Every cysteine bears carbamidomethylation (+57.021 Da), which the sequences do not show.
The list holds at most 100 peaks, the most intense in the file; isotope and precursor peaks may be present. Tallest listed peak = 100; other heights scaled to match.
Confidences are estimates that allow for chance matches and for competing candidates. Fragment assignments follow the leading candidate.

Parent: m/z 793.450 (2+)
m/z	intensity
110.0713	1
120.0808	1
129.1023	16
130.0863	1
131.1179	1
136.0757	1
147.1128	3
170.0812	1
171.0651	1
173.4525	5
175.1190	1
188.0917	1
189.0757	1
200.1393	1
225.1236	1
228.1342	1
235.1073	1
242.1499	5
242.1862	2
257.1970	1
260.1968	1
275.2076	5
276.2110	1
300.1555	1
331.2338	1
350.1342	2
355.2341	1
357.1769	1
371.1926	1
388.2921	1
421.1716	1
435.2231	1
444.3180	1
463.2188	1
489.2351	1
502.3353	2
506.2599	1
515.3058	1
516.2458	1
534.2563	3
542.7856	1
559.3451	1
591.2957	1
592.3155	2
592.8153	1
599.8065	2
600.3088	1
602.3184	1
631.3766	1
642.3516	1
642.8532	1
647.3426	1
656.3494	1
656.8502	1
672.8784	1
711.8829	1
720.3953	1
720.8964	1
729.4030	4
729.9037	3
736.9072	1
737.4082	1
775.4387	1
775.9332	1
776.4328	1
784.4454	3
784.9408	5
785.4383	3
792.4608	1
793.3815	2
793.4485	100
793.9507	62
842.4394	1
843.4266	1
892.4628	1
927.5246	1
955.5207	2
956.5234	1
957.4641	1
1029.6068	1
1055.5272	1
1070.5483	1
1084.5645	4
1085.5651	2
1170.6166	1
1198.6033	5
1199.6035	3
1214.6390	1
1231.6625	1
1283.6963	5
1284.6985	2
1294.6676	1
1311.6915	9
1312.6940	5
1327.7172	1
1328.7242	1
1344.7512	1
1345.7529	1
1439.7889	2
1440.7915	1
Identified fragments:
  147.1128 y1 +K
  275.2076 y2 +K
  388.2921 y3 +L
  502.3353 y4 +N
  631.3766 y5 +E
  1029.6068 y8 +REI
  515.3058 y8++
  1231.6625 y10 +SD
  1344.7512 y11 +L
  672.8784 y11++
  736.9072 y12++ +Q
  242.1499 b2 +LQ
  355.2341 b3 +L
  842.4394 b7
  955.5207 b8 +I
  1084.5645 b9 +E
  542.7856 b9++
  1198.6033 b10 +N
  599.8065 b10++
  1311.6915 b11 +L
  656.3494 b11++
  1439.7889 b12 +K
  720.3953 b12++
  129.1023 y1-H2O
  130.0863 y1-NH3
  257.1970 y2-H2O
  1214.6390 y10-NH3
  1327.7172 y11-NH3
  225.1236 b2-NH3
  591.2957 b10-NH3++
  1294.6676 b11-NH3
  647.3426 b11-H2O++
  711.8829 b12-NH3++
  927.5246 a8
  1170.6166 a10
  1283.6963 a11
  784.4454 precursor-H2O++
  784.9408 precursor-NH3++
  793.4485 precursor++
  200.1393 int NL-CO
  228.1342 int NL
  242.1862 int LK
  357.1769 int IEN
  276.2110 y2 isotope
  600.3088 b10++ isotope
  656.8502 b11++ isotope
  720.8964 b12++ isotope
  737.4082 y12++ isotope
  785.4383 precursor-NH3++ isotope
  793.9507 precursor++ isotope
  956.5234 b8 isotope
  1085.5651 b9 isotope
  1199.6035 b10 isotope
  1284.6985 a11 isotope
  1312.6940 b11 isotope
  1328.7242 y11-NH3 isotope
  1345.7529 y11 isotope
  1440.7915 b12 isotope
Likeliest peptide: LQLSDREIENLKK
Match confidence: secure
Other contenders: none
PTMs: none; Share of listed intensity explained: 86%; Backbone bonds with an ion: 10 of 12

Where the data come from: The study covers Sulfurospirillum multivorans and Sulfurospirillum cavolei NBRC 109482. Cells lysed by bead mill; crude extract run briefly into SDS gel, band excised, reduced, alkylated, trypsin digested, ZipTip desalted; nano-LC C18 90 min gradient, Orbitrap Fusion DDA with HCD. Sample conditions: material: cells; extract: crude extract, short SDS gel cleanup. Digestion protease: trypsin. These are HCD spectra acquired on Orbitrap Fusion.